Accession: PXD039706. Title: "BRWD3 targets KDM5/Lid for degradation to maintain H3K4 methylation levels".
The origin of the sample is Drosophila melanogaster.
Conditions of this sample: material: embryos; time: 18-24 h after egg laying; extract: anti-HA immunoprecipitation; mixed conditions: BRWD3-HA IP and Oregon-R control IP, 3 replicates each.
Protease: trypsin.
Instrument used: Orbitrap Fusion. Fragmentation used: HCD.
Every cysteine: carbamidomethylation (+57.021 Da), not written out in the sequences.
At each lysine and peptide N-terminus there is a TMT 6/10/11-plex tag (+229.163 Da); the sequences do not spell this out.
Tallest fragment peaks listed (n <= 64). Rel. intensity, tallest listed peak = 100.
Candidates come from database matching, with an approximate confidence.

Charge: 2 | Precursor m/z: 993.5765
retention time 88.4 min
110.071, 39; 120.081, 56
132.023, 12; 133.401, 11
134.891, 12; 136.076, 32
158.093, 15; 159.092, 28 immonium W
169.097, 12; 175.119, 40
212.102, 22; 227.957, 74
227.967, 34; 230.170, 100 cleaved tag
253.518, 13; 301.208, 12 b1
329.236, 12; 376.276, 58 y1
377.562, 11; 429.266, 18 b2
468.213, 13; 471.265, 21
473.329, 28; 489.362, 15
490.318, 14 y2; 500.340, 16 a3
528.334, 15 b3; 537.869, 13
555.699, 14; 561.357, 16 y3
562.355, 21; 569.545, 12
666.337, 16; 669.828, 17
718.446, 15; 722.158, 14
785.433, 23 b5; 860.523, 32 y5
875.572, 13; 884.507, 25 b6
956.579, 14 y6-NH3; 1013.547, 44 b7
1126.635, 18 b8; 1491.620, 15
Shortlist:
* AQVEQVEIWLANK, probability 99%
Modified residues: only the fixed ones
Formula: C85[13C]8H150N20[15N]2O25
Calculated monoisotopic mass: 1985.1352 Da
Precursor error: +1.7 ppm
Explained intensity: 41%
Bonds covered: 10 of 12
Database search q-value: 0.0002
From protein: Karst, isoform E (kst, A8JNJ6)
Position in protein: 2732-2744
Organism: Drosophila melanogaster